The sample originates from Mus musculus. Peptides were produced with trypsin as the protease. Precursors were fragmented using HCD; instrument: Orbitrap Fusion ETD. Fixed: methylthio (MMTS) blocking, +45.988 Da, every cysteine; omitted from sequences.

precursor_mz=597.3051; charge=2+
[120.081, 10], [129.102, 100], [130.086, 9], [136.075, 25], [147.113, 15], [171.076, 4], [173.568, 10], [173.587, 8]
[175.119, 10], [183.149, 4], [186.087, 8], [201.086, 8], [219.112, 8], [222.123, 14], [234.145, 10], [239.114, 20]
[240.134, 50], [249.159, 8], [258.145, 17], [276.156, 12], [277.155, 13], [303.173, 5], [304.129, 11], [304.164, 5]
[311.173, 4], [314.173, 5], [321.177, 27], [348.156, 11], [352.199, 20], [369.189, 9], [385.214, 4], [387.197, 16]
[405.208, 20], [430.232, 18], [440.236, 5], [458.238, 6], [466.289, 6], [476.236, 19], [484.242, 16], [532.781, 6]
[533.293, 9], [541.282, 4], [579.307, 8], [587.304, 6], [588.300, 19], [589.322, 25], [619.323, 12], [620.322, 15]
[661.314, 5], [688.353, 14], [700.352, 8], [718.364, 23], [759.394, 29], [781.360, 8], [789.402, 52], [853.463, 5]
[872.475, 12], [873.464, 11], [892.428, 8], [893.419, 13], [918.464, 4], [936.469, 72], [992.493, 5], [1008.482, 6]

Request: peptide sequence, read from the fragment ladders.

For the precursor at m/z 597.3051 in charge state 2+, the neutral mass is 1192.596 Da.

y ions, from the C-terminus, starting at water plus a proton (19.018):
y1 147.113: +128.095 = K
y2 276.156: +129.043 = E
y4 476.236: +200.080 = a gap that could be A + E
y5 589.322: +113.086 = L/I
y? 936.469: +347.147 = a gap of unknown composition
Last y -> MH+ (whole peptide): 257.13 = a gap that could be A + W, or E + K, or R + T

The b ions, taken from the N-terminus, build up from a proton (1.007):
b2 258.145: +257.138 = a gap that could be E + K, or R + T
b3 405.208: +147.063 = F
b? 718.364: +313.156 = a gap of unknown composition
b? 789.402: +71.038 = A
b? 918.464: +129.062 = E
MH+ minus water minus the last b ion: 257.13 = a gap that could be A + W, or E + K

Across the two ladders, b 405.208 to the complement of y 589.322: 200.08 = a gap that could be A + E

Reading, N- to C-terminus: [257.138]F[200.08]LAEEK (unresolved stretches are given as masses). Any L could be I.

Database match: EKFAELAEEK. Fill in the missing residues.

- EK: calculated 257.138, observed 257.138
- AE: calculated 200.080, observed 200.08
The whole peptide comes to 1192.598 Da, against 1192.596 measured.

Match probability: 0.99
Marked peaks: 129.102 (y(1)-H2O); 936.469 (y(8)); 789.402 (b(7)); 240.134 (b(2)-H2O); 589.322 (y(5)); 718.364 (b(6)); 405.208 (b(3)); 476.236 (y(4)); 588.300 (precursor-H2O 2+); 258.145 (b(2)); 387.197 (b(3)-H2O); 147.113 (y(1)); 276.156 (y(2)); 348.156 (int(FAE)); 120.081 (immonium F); 130.086 (y(1)-NH3); 219.112 (int(FA)); 700.352 (y(6)-H2O); 201.086 (int(AE)); 458.238 (b(4)-H2O); 532.781 (y(9) 2+); 314.173 (int(AEL)); 918.464 (b(8))